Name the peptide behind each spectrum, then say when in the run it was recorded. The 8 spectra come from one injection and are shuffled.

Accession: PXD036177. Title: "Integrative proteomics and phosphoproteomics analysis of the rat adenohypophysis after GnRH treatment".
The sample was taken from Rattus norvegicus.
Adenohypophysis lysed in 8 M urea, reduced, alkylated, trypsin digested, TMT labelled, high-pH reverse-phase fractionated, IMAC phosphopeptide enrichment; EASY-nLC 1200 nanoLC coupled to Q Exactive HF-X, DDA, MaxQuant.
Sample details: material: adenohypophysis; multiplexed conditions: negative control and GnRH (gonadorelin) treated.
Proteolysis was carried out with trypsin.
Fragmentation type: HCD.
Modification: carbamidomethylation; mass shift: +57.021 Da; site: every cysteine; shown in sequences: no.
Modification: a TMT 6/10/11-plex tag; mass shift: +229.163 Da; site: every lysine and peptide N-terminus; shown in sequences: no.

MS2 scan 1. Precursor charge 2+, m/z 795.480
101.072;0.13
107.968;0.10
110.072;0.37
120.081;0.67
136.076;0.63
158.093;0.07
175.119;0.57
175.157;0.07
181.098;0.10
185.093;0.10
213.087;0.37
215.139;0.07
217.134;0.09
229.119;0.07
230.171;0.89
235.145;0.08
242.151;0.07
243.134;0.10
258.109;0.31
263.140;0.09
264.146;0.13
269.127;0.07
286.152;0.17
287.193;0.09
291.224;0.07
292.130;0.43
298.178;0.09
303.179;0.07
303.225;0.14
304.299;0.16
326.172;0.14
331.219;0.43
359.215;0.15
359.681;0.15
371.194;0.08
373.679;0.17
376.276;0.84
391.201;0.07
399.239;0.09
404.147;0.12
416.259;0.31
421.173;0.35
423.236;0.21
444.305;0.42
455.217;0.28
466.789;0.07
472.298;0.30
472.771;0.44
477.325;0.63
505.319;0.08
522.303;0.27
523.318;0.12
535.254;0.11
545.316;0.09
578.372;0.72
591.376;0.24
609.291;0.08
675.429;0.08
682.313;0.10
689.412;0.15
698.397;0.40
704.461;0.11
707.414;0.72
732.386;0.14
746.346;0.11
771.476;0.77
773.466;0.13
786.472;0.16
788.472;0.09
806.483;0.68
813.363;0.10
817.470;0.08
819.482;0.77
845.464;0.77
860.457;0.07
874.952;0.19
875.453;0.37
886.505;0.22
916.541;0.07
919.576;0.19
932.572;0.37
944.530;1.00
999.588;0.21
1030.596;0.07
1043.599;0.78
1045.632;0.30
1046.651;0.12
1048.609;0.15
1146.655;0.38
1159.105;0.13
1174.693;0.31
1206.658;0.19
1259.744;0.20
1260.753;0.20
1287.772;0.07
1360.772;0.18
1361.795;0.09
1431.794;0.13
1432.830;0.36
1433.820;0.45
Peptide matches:
1) TIFLDLIELQR	0.99
Fragment matches:
ion	m/z
imm Q	101.072
imm F	120.081
y1-NH3	158.093
y1	175.119
intact tag	230.171
y2-NH3	286.152
y2	303.179
a1	303.225
b1	331.219
internal-ELQ	371.194
y3-NH3	399.239
y3	416.259
b2	444.305
b3	591.376
b4	704.461
y6	771.476
precursor-H2O 2+	786.472
b5	819.482
y7	886.505
b6	932.572
y8	999.588
y9	1146.655
b8	1174.693
y10	1259.744
y10 13C	1260.753
b9	1287.772
Apparently also in the isolation window: ELPEFVVYQEIVETTK, 3+, precursor 794.78. Ions: y1 376.276, b2 472.298, y2 477.325, y3 578.372, b4 698.397, y4 707.414, y5 806.483, b5 845.464, y6 919.576, b6 944.530, b7 1043.599, y7 1048.609, b8 1206.658
Recorded at 54.9 min

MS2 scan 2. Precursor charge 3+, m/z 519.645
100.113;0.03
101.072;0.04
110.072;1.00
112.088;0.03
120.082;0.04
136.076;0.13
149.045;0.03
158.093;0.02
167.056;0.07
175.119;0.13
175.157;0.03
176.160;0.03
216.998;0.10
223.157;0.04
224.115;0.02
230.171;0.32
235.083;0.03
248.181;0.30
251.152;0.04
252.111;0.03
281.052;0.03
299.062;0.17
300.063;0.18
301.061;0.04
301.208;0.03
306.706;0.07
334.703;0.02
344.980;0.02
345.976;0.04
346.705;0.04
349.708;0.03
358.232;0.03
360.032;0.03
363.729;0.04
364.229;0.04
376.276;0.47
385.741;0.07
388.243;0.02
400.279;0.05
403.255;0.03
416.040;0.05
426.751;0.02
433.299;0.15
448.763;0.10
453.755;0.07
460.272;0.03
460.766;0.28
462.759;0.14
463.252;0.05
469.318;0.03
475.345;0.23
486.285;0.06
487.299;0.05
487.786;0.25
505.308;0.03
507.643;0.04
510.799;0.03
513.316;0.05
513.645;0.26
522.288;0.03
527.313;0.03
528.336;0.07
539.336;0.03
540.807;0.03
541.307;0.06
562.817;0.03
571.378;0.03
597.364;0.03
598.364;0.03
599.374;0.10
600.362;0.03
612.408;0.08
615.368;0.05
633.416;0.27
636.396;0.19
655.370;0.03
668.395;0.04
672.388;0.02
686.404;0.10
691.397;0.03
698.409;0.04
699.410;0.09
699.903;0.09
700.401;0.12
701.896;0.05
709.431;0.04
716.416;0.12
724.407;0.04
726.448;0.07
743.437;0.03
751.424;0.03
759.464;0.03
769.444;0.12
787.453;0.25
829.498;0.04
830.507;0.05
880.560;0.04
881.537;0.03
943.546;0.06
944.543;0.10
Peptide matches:
1) QAGLSTHLSGK	0.99
Fragment matches:
ion	m/z
imm Q	101.072
imm H	110.072
intact tag	230.171
b1	358.232
y1	376.276
y5 2+	385.741
y2	433.299
b7-H2O 2+	453.755
b7 2+	462.759
b3	486.285
precursor-H2O 3+	513.645
y8-H2O 2+	527.313
b9 2+	562.817
a4	571.378
b4	599.374
y4	633.416
b5-H2O	668.395
b5	686.404
b6-H2O	769.444
b6	787.453
Recorded at 23.0 min

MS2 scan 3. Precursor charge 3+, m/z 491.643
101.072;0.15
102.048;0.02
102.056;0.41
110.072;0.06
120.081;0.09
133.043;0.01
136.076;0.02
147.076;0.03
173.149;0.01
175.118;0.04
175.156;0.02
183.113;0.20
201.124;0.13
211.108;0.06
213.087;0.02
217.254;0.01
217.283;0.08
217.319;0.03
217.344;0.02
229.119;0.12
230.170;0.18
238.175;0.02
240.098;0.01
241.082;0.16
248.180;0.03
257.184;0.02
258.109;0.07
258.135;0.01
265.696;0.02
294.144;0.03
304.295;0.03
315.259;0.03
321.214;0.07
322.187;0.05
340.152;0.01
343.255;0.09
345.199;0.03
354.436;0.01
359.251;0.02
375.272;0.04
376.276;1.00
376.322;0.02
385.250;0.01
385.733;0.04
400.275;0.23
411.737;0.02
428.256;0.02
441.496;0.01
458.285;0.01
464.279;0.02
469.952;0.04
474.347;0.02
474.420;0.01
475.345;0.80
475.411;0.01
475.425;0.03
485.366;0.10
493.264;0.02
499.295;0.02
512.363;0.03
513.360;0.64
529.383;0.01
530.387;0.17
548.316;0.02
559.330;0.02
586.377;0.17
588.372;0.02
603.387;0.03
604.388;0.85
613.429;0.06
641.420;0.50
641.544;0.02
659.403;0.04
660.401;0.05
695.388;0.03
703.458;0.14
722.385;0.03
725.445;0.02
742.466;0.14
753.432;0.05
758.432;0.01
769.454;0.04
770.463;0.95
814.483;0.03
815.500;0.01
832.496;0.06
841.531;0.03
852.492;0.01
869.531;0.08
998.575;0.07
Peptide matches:
1) IGLQEVEVK	0.99
Fragment matches:
ion	m/z
imm Q	101.072
imm E	102.056
internal-EV-CO	201.124
internal-EV-H2O	211.108
internal-EV	229.119
intact tag	230.170
y2 2+	238.175
internal-QE-H2O	240.098
internal-QE	258.109
a1	315.259
b1	343.255
y1-NH3	359.251
y1	376.276
b2	400.275
y2	475.345
a3	485.366
b3	513.360
y3-H2O	586.377
y3	604.388
a4	613.429
b4	641.420
y4	703.458
a5	742.466
b5-NH3	753.432
b5	770.463
y5-H2O	814.483
y5	832.496
a6	841.531
b6	869.531
b7	998.575
Recorded at 42.3 min

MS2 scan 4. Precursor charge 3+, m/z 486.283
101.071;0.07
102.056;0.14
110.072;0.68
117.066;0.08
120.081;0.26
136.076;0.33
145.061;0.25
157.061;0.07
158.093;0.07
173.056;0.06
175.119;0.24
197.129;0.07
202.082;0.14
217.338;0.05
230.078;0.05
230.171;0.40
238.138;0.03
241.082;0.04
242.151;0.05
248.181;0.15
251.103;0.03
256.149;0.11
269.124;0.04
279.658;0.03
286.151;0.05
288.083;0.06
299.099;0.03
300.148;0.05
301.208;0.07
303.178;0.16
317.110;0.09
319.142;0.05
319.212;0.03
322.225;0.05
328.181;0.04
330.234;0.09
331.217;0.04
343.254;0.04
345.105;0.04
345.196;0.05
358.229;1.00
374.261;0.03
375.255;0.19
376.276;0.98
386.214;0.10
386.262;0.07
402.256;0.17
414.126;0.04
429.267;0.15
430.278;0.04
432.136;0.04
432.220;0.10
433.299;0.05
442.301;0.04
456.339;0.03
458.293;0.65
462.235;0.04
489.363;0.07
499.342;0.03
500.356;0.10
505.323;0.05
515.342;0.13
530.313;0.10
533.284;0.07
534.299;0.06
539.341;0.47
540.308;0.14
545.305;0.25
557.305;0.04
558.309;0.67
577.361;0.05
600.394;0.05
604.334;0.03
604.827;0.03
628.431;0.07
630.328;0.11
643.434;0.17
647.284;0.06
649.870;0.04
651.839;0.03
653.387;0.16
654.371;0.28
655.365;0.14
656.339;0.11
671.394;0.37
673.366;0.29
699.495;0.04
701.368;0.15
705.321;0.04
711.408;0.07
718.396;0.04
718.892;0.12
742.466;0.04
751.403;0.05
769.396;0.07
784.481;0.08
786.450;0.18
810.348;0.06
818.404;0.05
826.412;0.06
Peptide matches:
1) AQEILQLEQR	0.99
Fragment matches:
ion	m/z
imm Q	101.071
imm E	102.056
y1-NH3	158.093
y1	175.119
intact tag	230.171
y2-NH3	286.151
b1	301.208
y2	303.178
y5-H2O 2+	328.181
y9 3+	386.214
b2	429.267
y3	432.220
a3	530.313
y4	545.305
b3	558.309
b4-H2O	653.387
b4-NH3	654.371
y5-NH3	656.339
b4	671.394
y5	673.366
b5	784.481
y6	786.450
Recorded at 38.7 min

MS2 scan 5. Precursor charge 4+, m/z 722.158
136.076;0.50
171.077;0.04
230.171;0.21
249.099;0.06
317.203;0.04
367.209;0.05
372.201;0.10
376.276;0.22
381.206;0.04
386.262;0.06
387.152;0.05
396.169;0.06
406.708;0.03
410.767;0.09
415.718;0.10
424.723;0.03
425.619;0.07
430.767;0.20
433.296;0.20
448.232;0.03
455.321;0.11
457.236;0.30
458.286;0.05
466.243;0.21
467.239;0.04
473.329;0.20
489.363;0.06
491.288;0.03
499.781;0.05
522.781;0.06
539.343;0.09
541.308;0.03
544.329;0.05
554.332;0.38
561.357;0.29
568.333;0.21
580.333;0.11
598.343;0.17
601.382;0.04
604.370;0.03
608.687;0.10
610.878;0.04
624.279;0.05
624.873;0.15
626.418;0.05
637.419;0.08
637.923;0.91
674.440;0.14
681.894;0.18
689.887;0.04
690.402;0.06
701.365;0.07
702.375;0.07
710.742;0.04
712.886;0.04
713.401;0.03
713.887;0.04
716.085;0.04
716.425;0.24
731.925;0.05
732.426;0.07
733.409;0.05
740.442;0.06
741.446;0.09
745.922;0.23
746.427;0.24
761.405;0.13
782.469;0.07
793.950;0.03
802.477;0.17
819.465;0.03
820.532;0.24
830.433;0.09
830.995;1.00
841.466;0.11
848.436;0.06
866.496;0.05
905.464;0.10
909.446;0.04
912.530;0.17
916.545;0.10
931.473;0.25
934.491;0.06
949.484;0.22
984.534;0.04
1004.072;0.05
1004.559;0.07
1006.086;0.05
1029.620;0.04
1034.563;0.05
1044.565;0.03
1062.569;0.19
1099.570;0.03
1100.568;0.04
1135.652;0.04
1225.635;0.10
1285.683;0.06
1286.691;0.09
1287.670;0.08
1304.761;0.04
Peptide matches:
1) SPPSYSTLYPSSDPKPPHLK	0.99
Fragment matches:
ion	m/z
imm Y	136.076
intact tag	230.171
b1	317.203
y1	376.276
a2	386.262
internal-PSSD	387.152
y5 2+	410.767
y7 3+	425.619
internal-PK	455.321
y2	489.363
y11 3+	554.332
b4-H2O	580.333
b4	598.343
y12 3+	608.687
y3	626.418
y7 2+	637.923
a5	733.409
b5	761.405
y10 2+	782.469
y5	820.532
b6-H2O	830.433
y11 2+	830.995
internal-PSSDPK	841.466
b6	848.436
y12 2+	912.530
b7-H2O	931.473
b7	949.484
b8-H2O	1044.565
b8	1062.569
b9	1225.635
Apparently also in the isolation window: KGTDFQLNQLQGK, 3+, precursor 722.09. Ions: y2 433.296, y3 561.357, y4 674.440, y6 916.545, b6 1135.652, y9 1304.761
Recorded at 36.5 min

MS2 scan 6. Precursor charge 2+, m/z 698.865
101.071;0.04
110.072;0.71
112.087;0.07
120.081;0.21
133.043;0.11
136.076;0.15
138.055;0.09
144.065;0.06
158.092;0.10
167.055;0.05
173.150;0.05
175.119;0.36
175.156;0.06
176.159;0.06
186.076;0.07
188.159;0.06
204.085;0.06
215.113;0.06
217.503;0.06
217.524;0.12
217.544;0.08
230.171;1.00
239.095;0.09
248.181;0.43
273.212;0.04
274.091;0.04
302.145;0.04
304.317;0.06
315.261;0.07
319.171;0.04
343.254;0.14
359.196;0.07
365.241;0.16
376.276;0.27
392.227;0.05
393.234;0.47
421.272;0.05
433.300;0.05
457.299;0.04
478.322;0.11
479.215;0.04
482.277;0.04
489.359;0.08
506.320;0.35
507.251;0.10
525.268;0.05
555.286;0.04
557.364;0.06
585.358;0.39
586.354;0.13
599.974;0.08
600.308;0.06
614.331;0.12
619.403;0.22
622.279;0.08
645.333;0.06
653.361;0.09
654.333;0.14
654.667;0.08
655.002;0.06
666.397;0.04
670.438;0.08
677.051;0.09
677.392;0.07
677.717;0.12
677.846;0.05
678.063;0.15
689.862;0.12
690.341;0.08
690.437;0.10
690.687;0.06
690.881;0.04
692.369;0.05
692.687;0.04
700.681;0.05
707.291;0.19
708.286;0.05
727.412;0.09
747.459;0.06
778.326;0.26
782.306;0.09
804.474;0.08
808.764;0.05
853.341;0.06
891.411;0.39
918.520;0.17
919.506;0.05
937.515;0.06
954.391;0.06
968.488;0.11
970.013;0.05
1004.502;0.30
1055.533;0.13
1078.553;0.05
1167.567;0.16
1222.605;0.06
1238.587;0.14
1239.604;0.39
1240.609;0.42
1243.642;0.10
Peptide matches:
1) YILAGGNCSGR	0.99
Fragment matches:
ion	m/z
imm R-NH3	112.087
imm C(cam)	133.043
imm Y	136.076
y1-NH3	158.092
y1	175.119
y2-NH3	215.113
intact tag	230.171
y3-NH3	302.145
y3	319.171
a1	365.241
b1	393.234
a2	478.322
b2	506.320
b3	619.403
precursor-H2O 2+	689.862
precursor-NH3 2+	690.341
b4	690.437
y7	707.291
b5	747.459
y8	778.326
b6	804.474
y9	891.411
b7	918.520
y10	1004.502
b8	1078.553
b10	1222.605
Recorded at 28.4 min

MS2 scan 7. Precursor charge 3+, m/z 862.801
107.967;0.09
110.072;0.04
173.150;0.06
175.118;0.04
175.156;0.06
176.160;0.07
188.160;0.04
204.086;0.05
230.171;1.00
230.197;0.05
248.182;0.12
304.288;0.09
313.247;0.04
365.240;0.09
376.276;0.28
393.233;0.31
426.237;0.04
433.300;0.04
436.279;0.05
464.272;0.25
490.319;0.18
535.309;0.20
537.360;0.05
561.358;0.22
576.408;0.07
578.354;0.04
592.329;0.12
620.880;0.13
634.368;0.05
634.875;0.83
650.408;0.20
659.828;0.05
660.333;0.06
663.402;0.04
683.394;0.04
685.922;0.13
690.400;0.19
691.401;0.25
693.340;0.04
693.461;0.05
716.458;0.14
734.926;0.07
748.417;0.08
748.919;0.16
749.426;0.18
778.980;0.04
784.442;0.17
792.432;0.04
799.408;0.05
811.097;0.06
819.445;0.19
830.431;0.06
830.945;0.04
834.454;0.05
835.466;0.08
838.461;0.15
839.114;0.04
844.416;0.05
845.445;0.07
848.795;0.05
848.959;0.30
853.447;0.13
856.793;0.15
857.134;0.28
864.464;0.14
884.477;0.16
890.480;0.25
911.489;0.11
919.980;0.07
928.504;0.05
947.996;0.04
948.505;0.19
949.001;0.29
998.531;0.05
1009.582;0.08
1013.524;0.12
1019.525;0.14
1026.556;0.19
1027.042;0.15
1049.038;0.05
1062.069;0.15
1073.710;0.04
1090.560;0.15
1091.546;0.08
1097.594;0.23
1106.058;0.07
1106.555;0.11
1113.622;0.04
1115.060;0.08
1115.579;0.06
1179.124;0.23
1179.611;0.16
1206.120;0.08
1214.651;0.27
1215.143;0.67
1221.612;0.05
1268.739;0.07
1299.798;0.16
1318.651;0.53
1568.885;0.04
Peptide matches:
1) YAAGVGYKPMAEAEEANK	0.99
Fragment matches:
ion	m/z
intact tag	230.171
a1	365.240
y1	376.276
b1	393.233
a2	436.279
b2	464.272
y2	490.319
b3	535.309
y3	561.358
internal-GYK	578.354
b4	592.329
b8 2+	634.875
y10 2+	659.828
y10 2+ 13C	660.333
a5	663.402
b9 2+	683.394
y4	690.400
b5	691.401
b6	748.417
b10 2+	748.919
internal-YKPM	749.426
b11 2+	784.442
y5	819.445
y11 2+	838.461
b12 2+	848.959
precursor-H2O 3+	856.793
precursor-NH3 3+	857.134
b13 2+	884.477
y6	890.480
b7	911.489
y12 2+	919.980
y13 2+	948.505
b14 2+	949.001
b15 2+	1013.524
y7	1019.525
y15 2+	1026.556
b16 2+	1049.038
y16 2+	1062.069
y8	1090.560
y17 2+	1097.594
b17 2+	1106.058
b17 2+ 13C	1106.555
y9	1221.612
b8	1268.739
y10	1318.651
Recorded at 35.4 min

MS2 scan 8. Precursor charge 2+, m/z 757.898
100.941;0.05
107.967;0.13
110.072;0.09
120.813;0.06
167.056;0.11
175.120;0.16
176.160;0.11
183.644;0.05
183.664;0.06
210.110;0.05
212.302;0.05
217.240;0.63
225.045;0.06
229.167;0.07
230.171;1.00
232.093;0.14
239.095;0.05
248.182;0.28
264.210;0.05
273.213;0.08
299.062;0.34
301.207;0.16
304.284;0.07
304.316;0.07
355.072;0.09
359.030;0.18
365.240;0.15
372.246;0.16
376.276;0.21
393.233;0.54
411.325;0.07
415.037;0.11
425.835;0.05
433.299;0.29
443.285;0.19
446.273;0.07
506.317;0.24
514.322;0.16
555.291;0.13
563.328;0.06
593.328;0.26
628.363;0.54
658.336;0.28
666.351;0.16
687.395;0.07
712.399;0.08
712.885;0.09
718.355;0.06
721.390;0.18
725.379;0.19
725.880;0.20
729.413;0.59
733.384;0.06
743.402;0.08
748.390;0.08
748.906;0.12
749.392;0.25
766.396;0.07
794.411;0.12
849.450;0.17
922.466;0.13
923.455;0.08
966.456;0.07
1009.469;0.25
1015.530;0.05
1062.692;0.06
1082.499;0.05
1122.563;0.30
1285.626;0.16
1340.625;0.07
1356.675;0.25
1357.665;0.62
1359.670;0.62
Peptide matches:
1) YLCQQCGK	0.99
Fragment matches:
ion	m/z
intact tag	230.171
a1	365.240
y1	376.276
b1	393.233
y2	433.299
b2	506.317
y3	593.328
b3	666.351
y4	721.390
precursor-H2O 2+	748.906
precursor-NH3 2+	749.392
b4	794.411
y5	849.450
b5	922.466
y6	1009.469
b6	1082.499
y7	1122.563
Recorded at 24.2 min